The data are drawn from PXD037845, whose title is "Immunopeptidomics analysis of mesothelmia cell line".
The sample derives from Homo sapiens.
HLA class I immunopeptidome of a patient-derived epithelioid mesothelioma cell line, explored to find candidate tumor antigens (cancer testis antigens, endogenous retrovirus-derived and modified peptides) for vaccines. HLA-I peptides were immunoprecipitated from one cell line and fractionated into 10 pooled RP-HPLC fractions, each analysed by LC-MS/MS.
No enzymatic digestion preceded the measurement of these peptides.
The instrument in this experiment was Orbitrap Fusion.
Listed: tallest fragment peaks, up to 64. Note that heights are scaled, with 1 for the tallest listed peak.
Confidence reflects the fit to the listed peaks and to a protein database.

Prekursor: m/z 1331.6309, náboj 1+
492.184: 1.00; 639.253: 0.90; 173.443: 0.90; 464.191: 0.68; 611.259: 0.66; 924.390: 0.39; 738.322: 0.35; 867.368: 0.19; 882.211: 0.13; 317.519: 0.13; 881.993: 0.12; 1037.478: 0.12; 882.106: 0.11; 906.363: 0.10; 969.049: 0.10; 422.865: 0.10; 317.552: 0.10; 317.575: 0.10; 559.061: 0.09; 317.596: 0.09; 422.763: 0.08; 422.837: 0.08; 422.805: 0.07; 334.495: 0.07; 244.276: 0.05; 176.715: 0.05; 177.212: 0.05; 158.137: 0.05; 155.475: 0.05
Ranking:
* (pyro)-QENHFVEGLLY [0.99]
PTMs: cyclisation to pyroglutamate on the N-terminus; Cleavages seen: 6 of 10; Protein's organism: Homo sapiens; Order not fixed by the main ion series: Q1-H4, L10-Y11
What each peak is: 464.191 [a4] | 492.184 [b4] | 611.259 [a5] | 639.253 [b5] | 738.322 [b6] | 867.368 [b7] | 924.390 [b8] | 1037.478 [b9]